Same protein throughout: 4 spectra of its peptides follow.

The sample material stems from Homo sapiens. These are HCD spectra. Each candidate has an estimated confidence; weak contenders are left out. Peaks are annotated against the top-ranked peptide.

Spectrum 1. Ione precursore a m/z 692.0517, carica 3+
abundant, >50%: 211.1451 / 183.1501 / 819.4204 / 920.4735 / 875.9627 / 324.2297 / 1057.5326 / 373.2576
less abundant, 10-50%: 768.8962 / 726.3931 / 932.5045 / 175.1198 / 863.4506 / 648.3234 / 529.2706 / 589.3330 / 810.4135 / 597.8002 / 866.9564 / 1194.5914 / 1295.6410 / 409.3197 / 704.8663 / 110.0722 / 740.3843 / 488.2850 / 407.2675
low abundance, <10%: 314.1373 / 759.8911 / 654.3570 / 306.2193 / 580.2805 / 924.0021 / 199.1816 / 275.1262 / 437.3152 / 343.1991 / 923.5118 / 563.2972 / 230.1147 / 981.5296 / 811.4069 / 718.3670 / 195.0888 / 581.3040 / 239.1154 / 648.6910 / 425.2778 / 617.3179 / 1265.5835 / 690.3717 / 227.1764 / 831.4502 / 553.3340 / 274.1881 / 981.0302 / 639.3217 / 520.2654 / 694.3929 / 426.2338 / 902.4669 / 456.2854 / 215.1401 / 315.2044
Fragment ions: 175.1198 y1, 274.1881 y2, 373.2576 y3, 488.2850 y4, 589.3330 y5, 726.3931 y6, 863.4506 y7, 920.4735 y8, 1057.5326 y9, 529.2706 y9²⁺, 1194.5914 y10, 597.8002 y10²⁺, 1295.6410 y11, 648.3234 y11²⁺, 704.8663 y12²⁺, 740.3843 y13²⁺, 768.8962 y14²⁺, 819.4204 y15²⁺, 875.9627 y16²⁺, 932.5045 y17²⁺, 981.0302 y18²⁺, 654.3570 y18³⁺, 211.1451 b2, 324.2297 b3, 437.3152 b4, 902.4669 y8-H2O, 520.2654 y9-H2O²⁺, 639.3217 y11-H2O²⁺, 759.8911 y14-H2O²⁺, 810.4135 y15-H2O²⁺, 866.9564 y16-H2O²⁺, 306.2193 b3-H2O, 183.1501 a2, 409.3197 a4, 195.0888 internal-HG, 199.1816 internal-LL-CO, 215.1401 internal-LT, 227.1764 internal-LL, 230.1147 internal-TGA, 239.1154 internal-TH, 275.1262 internal-HH, 343.1991 internal-LTGA, 425.2778 internal-PLLT, 553.3340 internal-PLLTGA, 110.0722 immonium H, 981.5296 y18²⁺+i
Sequence: LPLLTGAITHHGHHTDVVR [99%]

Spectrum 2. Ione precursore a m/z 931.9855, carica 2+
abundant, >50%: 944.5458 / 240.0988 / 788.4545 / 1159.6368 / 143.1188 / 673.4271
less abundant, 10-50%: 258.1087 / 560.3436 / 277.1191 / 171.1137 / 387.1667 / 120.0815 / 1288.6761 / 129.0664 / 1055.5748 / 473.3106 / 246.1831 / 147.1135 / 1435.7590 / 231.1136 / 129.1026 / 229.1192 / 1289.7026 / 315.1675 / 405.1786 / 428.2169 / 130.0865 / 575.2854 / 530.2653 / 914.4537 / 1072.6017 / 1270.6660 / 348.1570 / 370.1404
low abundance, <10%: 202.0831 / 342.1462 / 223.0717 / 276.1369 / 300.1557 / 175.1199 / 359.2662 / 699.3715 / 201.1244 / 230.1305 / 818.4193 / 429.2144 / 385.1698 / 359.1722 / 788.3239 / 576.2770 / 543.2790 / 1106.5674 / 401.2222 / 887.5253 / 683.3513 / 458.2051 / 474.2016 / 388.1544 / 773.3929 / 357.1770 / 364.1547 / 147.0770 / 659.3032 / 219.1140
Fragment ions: 147.1135 y1, 246.1831 y2, 359.2662 y3, 473.3106 y4, 560.3436 y5, 673.4271 y6, 788.4545 y7, 887.5253 y8, 944.5458 y9, 1072.6017 y10, 1159.6368 y11, 1288.6761 y12, 1435.7590 y13, 171.1137 b2, 300.1557 b3, 428.2169 b4, 575.2854 b5, 129.1026 y1-H2O, 130.0865 y1-NH3, 1055.5748 y10-NH3, 1270.6660 y12-H2O, 143.1188 a2, 201.1244 internal-LS, 202.0831 internal-SN, 229.1192 internal-VE, 240.0988 internal-EQ-H2O, 258.1087 internal-EQ, 276.1369 internal-QF, 277.1191 internal-FE, 315.1675 internal-LSN, 357.1770 internal-VEQ, 364.1547 internal-FES, 387.1667 internal-EQF-H2O, 405.1786 internal-EQF, 120.0815 immonium F
Sequence: AVEQFESQGVDLSNIVK [99%]

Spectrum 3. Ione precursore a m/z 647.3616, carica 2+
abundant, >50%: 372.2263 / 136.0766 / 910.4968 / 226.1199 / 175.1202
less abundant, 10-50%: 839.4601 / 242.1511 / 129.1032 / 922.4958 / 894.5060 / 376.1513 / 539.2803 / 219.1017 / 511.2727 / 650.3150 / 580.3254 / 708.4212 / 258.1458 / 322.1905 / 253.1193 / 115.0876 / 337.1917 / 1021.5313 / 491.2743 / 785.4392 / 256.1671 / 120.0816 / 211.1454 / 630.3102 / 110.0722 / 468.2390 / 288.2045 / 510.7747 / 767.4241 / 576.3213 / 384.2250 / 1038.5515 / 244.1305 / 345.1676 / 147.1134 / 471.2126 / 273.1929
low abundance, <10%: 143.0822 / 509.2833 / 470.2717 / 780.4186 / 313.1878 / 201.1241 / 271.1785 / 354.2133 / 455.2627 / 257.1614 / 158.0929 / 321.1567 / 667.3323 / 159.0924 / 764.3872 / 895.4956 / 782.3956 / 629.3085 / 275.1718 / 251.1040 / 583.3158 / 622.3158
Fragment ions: 147.1134 y1, 275.1718 y2, 372.2263 y3, 509.2833 y4, 580.3254 y5, 708.4212 y6, 839.4601 y7, 910.4968 y8, 1038.5515 y9, 576.3213 y10²⁺, 143.0822 b2, 256.1671 b3, 384.2250 b4, 455.2627 b5, 785.4392 b8, 922.4958 b9, 129.1032 y1-H2O, 257.1614 y2-H2O, 258.1458 y2-NH3, 354.2133 y3-H2O, 491.2743 y4-H2O, 1021.5313 y9-NH3, 511.2727 y9-NH3²⁺, 767.4241 b8-H2O, 115.0876 a2, 894.5060 a9, 226.1199 internal-PQ, 242.1511 internal-LQ, 313.1878 internal-ALQ, 468.2390 internal-MKAH, 110.0722 immonium H
Sequence: AALQAMKAHPQK [99%]

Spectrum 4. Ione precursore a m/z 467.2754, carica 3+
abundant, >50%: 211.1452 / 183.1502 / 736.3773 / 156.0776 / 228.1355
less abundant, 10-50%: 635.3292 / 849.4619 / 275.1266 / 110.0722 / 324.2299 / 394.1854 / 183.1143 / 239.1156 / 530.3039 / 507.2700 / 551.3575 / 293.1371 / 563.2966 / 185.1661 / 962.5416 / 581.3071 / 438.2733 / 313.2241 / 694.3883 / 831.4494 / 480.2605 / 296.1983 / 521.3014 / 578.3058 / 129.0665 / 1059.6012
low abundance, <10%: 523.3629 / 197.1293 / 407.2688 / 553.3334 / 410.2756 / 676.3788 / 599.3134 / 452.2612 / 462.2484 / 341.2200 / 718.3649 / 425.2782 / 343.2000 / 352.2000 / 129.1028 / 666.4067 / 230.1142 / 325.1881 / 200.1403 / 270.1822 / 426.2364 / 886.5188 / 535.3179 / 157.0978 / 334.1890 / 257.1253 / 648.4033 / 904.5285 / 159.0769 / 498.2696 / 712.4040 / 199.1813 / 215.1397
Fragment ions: 156.0776 y1, 293.1371 y2, 394.1854 y3, 507.2700 y4, 578.3058 y5, 635.3292 y6, 736.3773 y7, 849.4619 y8, 962.5416 y9, 1059.6012 y10, 530.3039 y10²⁺, 129.0665 b2, 228.1355 b3, 341.2200 b4, 438.2733 b5, 551.3575 b6, 275.1266 y2-H2O, 718.3649 y7-H2O, 831.4494 y8-H2O, 521.3014 y10-H2O²⁺, 200.1403 a3, 313.2241 a4, 410.2756 a5, 523.3629 a6, 129.1028 internal-GV-CO, 157.0978 internal-GV, 159.0769 internal-TG, 183.1502 internal-LP-CO, 197.1293 internal-LT-H2O, 211.1452 internal-LP, 215.1397 internal-LT, 230.1142 internal-TGA, 239.1156 internal-TH, 270.1822 internal-GVL, 324.2299 internal-LPL, 334.1890 internal-ITH-H2O, 343.2000 internal-LTGA, 352.2000 internal-ITH, 425.2782 internal-PLLT, 553.3334 internal-PLLTGA, 110.0722 immonium H
Sequence: AGVLPLLTGAITHH [99%]

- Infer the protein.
  Armadillo repeat-containing protein 6 (ARMC6, Q6NXE6).

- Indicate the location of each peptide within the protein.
  AVEQFESQGVDLSNIVK (58-74), AGVLPLLTGAITHH (219-232), LPLLTGAITHHGHHTDVVR (222-240), AALQAMKAHPQK (416-427).

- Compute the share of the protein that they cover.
  Of the 501 residues in the protein, the peptides cover 51, or 10%.